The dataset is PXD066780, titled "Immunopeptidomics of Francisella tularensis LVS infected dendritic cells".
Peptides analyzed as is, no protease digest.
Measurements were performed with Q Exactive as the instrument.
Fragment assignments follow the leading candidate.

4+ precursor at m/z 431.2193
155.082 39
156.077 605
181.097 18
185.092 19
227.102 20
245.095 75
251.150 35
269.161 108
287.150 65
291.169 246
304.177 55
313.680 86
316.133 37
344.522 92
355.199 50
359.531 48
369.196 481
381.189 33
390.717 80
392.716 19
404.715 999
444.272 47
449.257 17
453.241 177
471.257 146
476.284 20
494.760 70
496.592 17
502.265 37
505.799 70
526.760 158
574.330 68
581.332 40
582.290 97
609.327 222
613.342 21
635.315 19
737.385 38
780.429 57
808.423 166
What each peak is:
156.08 y1
245.10 int PM[Oxidation]
251.15 y2-H2O
269.16 y2
287.15 b2-NH3
304.18 b2
316.13 int APM[Oxidation]
369.20 b6++
404.72 b7++
453.24 b8++
471.26 y4
526.76 b9++
581.33 a5
582.29 y5-NH3
609.33 b5
737.39 b6
780.43 a7
808.42 b7
Plausible peptides:
#1 FRPAHQAPM[Oxidation]AQTTIH, 99%
Mass error: +0.8 ppm; Protein: Galectin-9 (Lgals9, O08573); Location: 182-196; Neutral mass: 1720.848 Da